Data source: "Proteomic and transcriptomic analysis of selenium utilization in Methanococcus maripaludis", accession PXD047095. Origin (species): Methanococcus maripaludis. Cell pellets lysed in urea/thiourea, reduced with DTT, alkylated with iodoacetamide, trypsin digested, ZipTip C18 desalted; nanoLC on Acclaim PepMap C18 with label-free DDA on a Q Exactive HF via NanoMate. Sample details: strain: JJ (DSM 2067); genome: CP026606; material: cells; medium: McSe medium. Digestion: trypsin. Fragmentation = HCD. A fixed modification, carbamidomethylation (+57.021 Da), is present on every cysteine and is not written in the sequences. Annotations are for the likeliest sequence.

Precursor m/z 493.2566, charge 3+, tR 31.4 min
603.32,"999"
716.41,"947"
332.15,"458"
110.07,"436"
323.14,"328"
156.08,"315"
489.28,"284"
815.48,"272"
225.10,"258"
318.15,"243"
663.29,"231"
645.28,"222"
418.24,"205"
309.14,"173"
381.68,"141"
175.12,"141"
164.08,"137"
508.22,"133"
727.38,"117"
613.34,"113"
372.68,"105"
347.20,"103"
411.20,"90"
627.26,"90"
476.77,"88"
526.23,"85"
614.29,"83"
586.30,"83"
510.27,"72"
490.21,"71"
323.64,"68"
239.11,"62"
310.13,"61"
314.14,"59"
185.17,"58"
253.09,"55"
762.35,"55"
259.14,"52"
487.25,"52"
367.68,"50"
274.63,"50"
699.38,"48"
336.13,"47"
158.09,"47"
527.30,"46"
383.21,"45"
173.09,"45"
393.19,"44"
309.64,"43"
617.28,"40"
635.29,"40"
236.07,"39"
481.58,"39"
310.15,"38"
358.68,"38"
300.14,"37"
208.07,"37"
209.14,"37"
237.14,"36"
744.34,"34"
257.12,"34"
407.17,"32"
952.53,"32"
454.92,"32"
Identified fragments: {"110.07": "immonium H", "158.09": "y1-NH3", "173.09": "int(TA)", "175.12": "y1", "209.14": "int(HV-CO)", "225.10": "a2", "236.07": "b2-NH3", "237.14": "int(HV)", "239.11": "int(HT)", "253.09": "b2", "257.12": "int(NAA)", "259.14": "y2-NH3", "310.15": "int(HTA)", "323.14": "b6-H2O++", "323.64": "b6-NH3++", "332.15": "b6++", "336.13": "b3-H2O", "347.20": "y3", "372.68": "b7-H2O++", "381.68": "b7++", "407.17": "b4-H2O", "411.20": "int(HTAT)", "418.24": "y4", "454.92": "y13+++", "476.77": "y9++", "487.25": "parent-H2O+++", "489.28": "y5", "508.22": "b5-H2O", "526.23": "b5", "527.30": "y10++", "586.30": "y6-NH3", "603.32": "y6", "613.34": "y12++", "635.29": "a6", "645.28": "b6-H2O", "663.29": "b6", "699.38": "y7-NH3", "716.41": "y7", "744.34": "b7-H2O", "762.35": "b7", "815.48": "y8", "952.53": "y9"}
Peptide: N[+0.9840]HTATHVINAAATR
Confidence: 0.98
Mods: deamidation on N1; Monoisotopic mass: 1476.7433 Da; Mass error: +3.1 ppm; Cleavages seen: 11 of 13; Species: Methanococcus maripaludis